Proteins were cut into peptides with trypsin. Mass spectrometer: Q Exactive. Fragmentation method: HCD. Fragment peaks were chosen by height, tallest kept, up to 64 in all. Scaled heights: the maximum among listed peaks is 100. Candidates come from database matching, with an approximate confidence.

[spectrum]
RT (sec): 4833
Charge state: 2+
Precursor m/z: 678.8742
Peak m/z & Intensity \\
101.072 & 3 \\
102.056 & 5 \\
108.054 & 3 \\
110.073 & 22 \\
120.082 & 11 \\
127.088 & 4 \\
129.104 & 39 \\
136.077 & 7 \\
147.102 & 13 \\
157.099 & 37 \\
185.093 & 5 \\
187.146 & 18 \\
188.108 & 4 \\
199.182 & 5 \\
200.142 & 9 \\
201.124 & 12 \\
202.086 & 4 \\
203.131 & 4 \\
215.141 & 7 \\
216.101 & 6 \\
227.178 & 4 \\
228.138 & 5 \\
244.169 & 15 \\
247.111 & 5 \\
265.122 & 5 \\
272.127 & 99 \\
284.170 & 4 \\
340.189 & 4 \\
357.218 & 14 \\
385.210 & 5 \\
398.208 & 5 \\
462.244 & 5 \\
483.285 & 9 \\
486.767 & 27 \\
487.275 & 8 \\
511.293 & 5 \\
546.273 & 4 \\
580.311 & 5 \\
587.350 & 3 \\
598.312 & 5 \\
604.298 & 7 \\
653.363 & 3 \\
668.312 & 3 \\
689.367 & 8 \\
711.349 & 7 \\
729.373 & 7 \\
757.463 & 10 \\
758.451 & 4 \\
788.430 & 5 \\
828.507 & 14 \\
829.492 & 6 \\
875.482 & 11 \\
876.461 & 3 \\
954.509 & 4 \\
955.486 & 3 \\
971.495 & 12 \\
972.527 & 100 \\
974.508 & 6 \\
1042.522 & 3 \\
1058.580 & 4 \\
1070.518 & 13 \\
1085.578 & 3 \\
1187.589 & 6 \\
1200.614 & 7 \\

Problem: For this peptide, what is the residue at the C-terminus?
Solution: K, lysine.

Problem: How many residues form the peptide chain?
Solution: Residues: 13.

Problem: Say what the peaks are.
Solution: 129.104 is a2, 157.099 is b2, 185.093 is internal-PS, 200.142 is internal-NL-CO, 201.124 is internal-LS, 228.138 is internal-NL, 244.169 is y2, 272.127 is b3, 357.218 is a4, 385.210 is b4, 398.208 is internal-PSVN, 462.244 is y4, 486.767 is y9++, 511.293 is internal-PSVNL, 689.367 is y6, 788.430 is y7, 875.482 is y8, 954.509 is y9-H2O, 955.486 is y9-NH3, 972.527 is y9, 1200.614 is y11

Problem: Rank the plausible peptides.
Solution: GVDLPSVNLSMPK (very strong, 99%)